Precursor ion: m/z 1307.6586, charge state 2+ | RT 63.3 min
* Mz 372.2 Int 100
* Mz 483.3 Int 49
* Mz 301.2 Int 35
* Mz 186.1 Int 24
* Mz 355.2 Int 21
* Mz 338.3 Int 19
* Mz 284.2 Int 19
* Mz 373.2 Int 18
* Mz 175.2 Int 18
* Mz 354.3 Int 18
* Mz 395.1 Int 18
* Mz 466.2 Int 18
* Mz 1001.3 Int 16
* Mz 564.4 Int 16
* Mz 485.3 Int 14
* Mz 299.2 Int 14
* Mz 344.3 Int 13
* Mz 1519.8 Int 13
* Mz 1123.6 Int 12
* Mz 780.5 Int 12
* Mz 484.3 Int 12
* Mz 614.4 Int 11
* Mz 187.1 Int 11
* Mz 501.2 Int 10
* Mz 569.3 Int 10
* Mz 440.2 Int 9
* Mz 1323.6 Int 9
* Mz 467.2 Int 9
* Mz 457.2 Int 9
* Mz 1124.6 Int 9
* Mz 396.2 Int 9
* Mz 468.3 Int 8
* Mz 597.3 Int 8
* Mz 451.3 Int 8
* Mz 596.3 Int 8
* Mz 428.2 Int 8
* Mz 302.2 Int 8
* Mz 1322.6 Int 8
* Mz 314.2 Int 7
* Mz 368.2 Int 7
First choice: SVNAIEPADAQPVAQTQNSELIYR, 99%
Modified residues: none
Elemental formula: C112H180N32O40
Precursor error: -0.3 ppm
Intensity explained: 59%
Observed mass: 2613.303 Da
Order not shown by the fragments: S1-V2, P7-V13, A14-Q15, T16-N18, S19-E20
Assignments:
| m/z | ion |
|---|---|
| 175.2 | y1 |
| 187.1 | b2 |
| 284.2 | b3-17 |
| 301.2 | b3 |
| 338.3 | y2 |
| 354.3 | b4-18 |
| 355.2 | b4-17 |
| 372.2 | b4 |
| 373.2 | b4 M+1 |
| 451.3 | y3 |
| 485.3 | b5 |
| 564.4 | y4 |
| 596.3 | b6-18 |
| 597.3 | b6-17 |
| 614.4 | b6 |
| 780.5 | y6 |
| 1001.3 | y18(2+) |
| 1123.6 | y9 |
| 1124.6 | y9 M+1 |
| 1322.6 | y11 |

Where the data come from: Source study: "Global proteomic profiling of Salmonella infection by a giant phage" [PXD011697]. The sample was prepared from Salmonella phage SPN3US. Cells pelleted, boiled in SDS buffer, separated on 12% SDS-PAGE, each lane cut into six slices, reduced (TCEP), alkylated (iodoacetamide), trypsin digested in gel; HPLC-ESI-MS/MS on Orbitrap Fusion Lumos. Recorded for this sample: material: cells; medium: M9CA medium with glucose. Enzyme used for proteolysis: trypsin. The peptides were measured on Orbitrap Fusion Lumos. Fragment m/z values are accurate only to about 0.5.